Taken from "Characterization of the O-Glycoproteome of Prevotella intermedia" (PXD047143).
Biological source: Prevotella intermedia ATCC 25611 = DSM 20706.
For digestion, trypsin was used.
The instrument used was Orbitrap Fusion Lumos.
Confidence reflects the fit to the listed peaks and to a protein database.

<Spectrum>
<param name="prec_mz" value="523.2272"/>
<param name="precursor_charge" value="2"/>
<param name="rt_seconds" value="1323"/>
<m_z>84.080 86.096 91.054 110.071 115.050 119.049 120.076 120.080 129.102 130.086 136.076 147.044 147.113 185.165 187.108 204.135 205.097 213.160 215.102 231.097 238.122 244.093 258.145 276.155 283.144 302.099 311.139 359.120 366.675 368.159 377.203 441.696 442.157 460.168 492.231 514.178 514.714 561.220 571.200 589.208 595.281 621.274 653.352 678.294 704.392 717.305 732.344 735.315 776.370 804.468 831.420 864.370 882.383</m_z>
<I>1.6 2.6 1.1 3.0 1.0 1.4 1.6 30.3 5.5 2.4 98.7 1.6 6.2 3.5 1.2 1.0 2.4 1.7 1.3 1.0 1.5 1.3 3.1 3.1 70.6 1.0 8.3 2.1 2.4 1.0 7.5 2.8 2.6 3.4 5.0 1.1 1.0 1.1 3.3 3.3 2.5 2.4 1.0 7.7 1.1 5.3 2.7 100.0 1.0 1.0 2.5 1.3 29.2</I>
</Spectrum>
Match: YFGGEDTEK - 99%
Formula: C46H64N10O18
Precursor mass error: -0.2 ppm
Matched intensity: 89%
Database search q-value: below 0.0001
Peaks accounted for: 84.08 -> imm. K-NH3, 115.05 -> int(GG), 120.08 -> imm. F, 129.10 -> y1-H2O, 130.09 -> y1-NH3, 136.08 -> imm. Y, 147.11 -> y1, 205.10 -> int(FG), 231.10 -> int(TE), 244.09 -> int(GGE), 258.15 -> y2-H2O, 276.16 -> y2, 283.14 -> a2, 302.10 -> int(GED), 311.14 -> b2, 359.12 -> int(GGED), 368.16 -> b3, 377.20 -> y3, 441.70 -> y8++, 492.23 -> y4, 514.71 -> precursor-NH3++, 621.27 -> y5, 678.29 -> y6, 717.31 -> y7-H2O, 735.32 -> y7, 864.37 -> y8-H2O, 882.38 -> y8